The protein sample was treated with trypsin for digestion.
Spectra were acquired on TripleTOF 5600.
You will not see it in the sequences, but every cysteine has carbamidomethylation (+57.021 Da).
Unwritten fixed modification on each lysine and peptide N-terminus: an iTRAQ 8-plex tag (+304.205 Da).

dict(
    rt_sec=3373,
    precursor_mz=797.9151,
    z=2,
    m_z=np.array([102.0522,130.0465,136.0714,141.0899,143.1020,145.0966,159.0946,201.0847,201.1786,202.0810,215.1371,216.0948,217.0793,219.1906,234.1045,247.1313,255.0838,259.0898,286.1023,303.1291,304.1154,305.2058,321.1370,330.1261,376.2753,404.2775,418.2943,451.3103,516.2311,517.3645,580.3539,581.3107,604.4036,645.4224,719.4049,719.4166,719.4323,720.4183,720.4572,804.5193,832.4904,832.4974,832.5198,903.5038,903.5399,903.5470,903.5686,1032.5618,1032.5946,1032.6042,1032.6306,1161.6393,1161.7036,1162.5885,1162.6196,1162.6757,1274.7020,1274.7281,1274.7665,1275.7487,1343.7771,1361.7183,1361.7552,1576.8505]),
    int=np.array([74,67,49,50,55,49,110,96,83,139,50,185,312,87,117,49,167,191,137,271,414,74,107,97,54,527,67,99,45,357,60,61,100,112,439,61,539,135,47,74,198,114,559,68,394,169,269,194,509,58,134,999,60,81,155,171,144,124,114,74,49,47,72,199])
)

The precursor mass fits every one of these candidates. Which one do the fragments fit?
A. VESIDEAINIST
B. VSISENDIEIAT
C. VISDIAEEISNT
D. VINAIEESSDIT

Candidate C.

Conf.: high
Annotated peaks:
mz,ion
234.1045,y2
321.1370,y3
404.2775,b1
517.3645,b2
604.4036,b3
719.4166,b4
832.4974,b5
903.5470,b6
1032.5946,b7
1161.6393,b8
1274.7020,b9
1361.7552,b10
216.0948,y2-H2O
217.0793,y2-NH3
303.1291,y3-H2O
304.1154,y3-NH3
201.0847,internal AE
202.0810,internal SN
259.0898,internal EE
330.1261,internal AEE